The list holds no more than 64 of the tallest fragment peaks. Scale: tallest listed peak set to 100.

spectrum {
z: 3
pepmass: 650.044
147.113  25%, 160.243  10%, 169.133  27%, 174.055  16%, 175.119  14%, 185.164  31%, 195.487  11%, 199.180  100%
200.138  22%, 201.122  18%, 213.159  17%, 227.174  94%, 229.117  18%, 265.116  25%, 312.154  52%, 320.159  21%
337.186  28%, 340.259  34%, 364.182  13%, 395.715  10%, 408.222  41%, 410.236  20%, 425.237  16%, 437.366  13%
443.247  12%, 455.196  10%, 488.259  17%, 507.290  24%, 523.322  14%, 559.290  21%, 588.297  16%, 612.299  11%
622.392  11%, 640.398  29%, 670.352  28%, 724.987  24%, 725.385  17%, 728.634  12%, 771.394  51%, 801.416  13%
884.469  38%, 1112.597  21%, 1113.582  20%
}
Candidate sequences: {"LIIVSNPVDILTYVAW(+3.99)K": 0.45, "LLIVSNPVDILTYVAW(+3.99)K": 0.45}
The sequence fits with Ile and with Leu.
Measured neutral mass: 1947.110 Da
Fragment annotation, taking the likeliest candidate: 147.113 (y1), 185.164 (int IV-CO), 199.180 (a2), 201.122 (int DI-CO), 213.159 (int IV), 227.174 (b2), 229.117 (int DI), 265.116 (int TY), 312.154 (int PVD), 320.159 (y2-NH3), 337.186 (y2), 340.259 (b3), 364.182 (int TYV), 408.222 (y3), 425.237 (int PVDI), 443.247 (int DILT), 507.290 (y4), 622.392 (b6-H2O), 640.398 (b6), 670.352 (y5), 771.394 (y6), 1112.597 (y9)

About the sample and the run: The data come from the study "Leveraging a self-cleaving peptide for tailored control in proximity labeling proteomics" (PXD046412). The analysed material came from Homo sapiens. Experimental condition: material: cells; extract: streptavidin pull-down of biotinylated proteins. Protease: trypsin. These spectra were measured on Q Exactive HF. Peaks come from MaxQuant's processed lists, in which most multiply charged fragments are given as 1+.